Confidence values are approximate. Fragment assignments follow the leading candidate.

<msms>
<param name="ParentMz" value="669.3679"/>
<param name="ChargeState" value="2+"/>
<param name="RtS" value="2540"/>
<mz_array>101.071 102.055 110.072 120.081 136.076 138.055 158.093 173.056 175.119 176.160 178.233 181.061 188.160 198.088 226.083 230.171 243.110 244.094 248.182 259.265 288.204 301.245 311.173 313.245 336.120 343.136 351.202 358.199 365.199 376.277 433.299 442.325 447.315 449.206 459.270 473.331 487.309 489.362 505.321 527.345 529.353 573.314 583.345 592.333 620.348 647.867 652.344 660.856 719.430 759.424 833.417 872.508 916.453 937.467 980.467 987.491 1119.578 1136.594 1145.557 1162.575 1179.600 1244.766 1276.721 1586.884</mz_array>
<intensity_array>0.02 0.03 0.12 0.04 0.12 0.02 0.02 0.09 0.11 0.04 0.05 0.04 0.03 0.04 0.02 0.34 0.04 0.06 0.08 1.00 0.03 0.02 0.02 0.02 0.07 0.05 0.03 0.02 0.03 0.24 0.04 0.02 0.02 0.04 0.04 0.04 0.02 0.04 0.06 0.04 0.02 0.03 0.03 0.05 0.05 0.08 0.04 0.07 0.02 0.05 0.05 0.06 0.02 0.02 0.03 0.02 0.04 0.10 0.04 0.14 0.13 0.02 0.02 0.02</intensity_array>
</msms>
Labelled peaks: 102.06 imm E, 136.08 imm Y, 158.09 y1-17, 175.12 y1, 230.17 cleaved tag, 301.25 a1, 442.33 b2, 652.34 y6, 660.86 parent-17^2
Likeliest peptide: (tmt)-VLEDGGYVTR
Match confidence: good
Mods: a TMT 6/10/11-plex tag on the N-terminus; Theoretical neutral mass: 1336.7190 Da; Error: +1.7 ppm; Taxon: Bacillus subtilis; Measured neutral mass: 1336.721 Da; Residues the ladder does not order: V1-L2, E3-D4, G5-T9

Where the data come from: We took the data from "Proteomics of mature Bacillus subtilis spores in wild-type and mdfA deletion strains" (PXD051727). The sample was taken from Bacillus subtilis PY79. Experimental condition: strain: PY79; material: mature spores; extract: high pH reversed-phase peptide fraction; fraction: 1. The proteins had been digested by trypsin. Recorded on Orbitrap Fusion.